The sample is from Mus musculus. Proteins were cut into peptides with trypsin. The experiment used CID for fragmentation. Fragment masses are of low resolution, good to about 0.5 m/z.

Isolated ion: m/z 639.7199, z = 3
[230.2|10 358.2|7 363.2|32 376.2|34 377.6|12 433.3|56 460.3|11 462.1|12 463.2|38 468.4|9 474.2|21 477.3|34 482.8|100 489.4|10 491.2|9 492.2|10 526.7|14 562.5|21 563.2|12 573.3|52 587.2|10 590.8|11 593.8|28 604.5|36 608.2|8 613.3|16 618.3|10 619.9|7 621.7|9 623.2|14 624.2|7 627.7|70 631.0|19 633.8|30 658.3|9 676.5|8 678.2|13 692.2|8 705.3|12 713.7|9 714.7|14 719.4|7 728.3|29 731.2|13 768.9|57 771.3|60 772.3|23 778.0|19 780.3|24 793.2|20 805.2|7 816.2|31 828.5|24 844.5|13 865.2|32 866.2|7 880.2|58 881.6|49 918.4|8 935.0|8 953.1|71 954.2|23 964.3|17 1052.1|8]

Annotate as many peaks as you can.
y(1)+ at 376.2 | y(2)+ at 491.2 | y(3)+ at 562.5 | y(7)++ at 593.8 | y(9)++ at 714.7 | y(9)+++ at 477.3 | y(10)++ at 780.3 | b(2)+ at 489.4 | b(4)+ at 731.2 | b(6)++ at 573.3 | b(7)++ at 621.7 | b(10)++ at 771.3 | y(2)-NH3+ at 474.2 | y(8)++ or y(4)-NH3+ at 658.3 | prec-H2O+++ at 633.8

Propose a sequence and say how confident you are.
(tmt)-QMLEGK(tmt)PLADK(tmt) (99%)

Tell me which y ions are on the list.
y1, y2, y3, y7, y9 and y10.